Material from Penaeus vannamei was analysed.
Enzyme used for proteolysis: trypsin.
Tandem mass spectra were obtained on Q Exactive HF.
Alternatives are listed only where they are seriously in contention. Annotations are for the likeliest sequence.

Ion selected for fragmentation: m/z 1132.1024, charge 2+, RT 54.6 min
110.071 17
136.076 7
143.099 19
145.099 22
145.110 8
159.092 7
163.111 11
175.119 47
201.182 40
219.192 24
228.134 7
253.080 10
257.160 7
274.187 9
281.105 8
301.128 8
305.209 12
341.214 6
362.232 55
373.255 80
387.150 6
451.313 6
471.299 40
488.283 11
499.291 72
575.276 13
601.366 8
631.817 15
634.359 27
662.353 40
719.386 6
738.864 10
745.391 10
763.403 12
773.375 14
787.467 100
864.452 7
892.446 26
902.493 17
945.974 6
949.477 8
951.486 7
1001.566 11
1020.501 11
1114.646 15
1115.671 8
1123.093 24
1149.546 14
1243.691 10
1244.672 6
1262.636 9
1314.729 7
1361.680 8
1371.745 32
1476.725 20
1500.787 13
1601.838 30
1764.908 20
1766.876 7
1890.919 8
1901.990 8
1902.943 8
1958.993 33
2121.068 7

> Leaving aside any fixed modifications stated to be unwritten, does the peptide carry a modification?
Yes. Reportable: an iTRAQ 8-plex tag on the N-terminus.

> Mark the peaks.
175.119: y_1 +R, 274.187: y_2 +V, 373.255: y_3 +V, 488.283: y_4 +D, 601.366: y_5 +L, 787.467: y_7 +SV, 902.493: y_8 +D, 1001.566: y_9 +V, 1114.646: y_10 +L, 1243.691: y_11 +E, 1314.729: y_12 +A, 1371.745: y_13 +G, 1500.787: y_14 +E, 1601.838: y_15 +T, 1764.908: y_16 +Y, 951.486: y_17^2 +H, 362.232: b_1 +(+304.21)-G, 499.291: b_2 +H, 662.353: b_3 +Y, 763.403: b_4 +T, 892.446: b_5 +E, 949.477: b_6 +G, 1020.501: b_7 +A, 1149.546: b_8 +E, 1262.636: b_9 +L, 631.817: b_9^2, 1476.725: b_11 +VD, 738.864: b_11^2, 1890.919: b_15, 945.974: b_15^2, 257.160: y_2-17, 745.391: b_4-18, 773.375: b_12-18^2, 471.299: a_2, 634.359: a_3, 864.452: a_5, 1123.093: p-18^2, 301.128: int(HY), 387.150: int(EGAE), 110.071: H immonium, 136.076: Y immonium

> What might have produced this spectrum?
* (+304.21)-GHYTEGAELVDSVLDVVR | firm, 99%

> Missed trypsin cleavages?
There are none.

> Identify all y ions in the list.
y1, y2, y3, y4, y5, y7, y8, y9, y10, y11, y12, y13, y14, y15, y16 and y17.

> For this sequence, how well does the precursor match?
By calculation the m/z is 1132.0972, which means an error of +4.6 ppm.

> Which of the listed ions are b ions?
b1, b2, b3, b4, b5, b6, b7, b8, b9, b11 and b15.